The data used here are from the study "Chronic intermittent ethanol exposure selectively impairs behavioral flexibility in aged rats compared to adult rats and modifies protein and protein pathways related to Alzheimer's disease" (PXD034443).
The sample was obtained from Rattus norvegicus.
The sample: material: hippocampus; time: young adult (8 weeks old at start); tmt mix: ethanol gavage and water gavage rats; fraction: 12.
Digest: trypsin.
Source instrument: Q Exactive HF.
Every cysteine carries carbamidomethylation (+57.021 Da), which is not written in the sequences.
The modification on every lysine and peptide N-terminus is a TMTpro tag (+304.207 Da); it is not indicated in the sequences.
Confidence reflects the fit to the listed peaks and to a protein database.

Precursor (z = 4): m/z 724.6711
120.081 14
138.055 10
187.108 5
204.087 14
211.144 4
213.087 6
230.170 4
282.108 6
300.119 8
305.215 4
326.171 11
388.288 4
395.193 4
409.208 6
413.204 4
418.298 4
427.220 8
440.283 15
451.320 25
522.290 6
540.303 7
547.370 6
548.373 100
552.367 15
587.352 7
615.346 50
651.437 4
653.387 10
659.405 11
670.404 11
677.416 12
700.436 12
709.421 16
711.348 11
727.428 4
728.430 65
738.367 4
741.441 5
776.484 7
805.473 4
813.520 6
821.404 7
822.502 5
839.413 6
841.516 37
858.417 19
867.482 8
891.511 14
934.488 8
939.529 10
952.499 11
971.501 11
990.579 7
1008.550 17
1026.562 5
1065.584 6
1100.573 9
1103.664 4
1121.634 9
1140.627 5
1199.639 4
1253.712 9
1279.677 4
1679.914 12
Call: YFILPDSLPLDTLLVDVEPK
Confidence in the match: secure, 99%
Other possibilities: nothing close
Calculated monoisotopic mass: 2894.6542 Da; Explained intensity: 63%; Bonds covered: 14 of 19; Protein: Small nuclear ribonucleoprotein Sm D1 (Snrpd1, A6KNE7); Protein positions: 67-86; Species: Rattus norvegicus
Ion assignments: 451.320 is y1, 548.373 is y2, 677.416 is y3, 776.484 is y4, 891.511 is y5, 990.579 is y6, 1103.664 is y7, 659.405 is y9^2, 615.346 is b2, 728.430 is b3, 841.516 is b4, 1140.627 is b7, 1253.712 is b8, 1679.914 is b12, 440.283 is a1, 587.352 is a2, 700.436 is a3, 813.520 is a4, 211.144 is internal-LP, 213.087 is internal-PD, 282.108 is internal-PDS-H2O, 300.119 is internal-PDS, 326.171 is internal-LPD, 413.204 is internal-LPDS, 427.220 is internal-PLDT, 540.303 is internal-PLDTL, 653.387 is internal-PLDTLL, 120.081 is imm(F), 305.215 is whole tag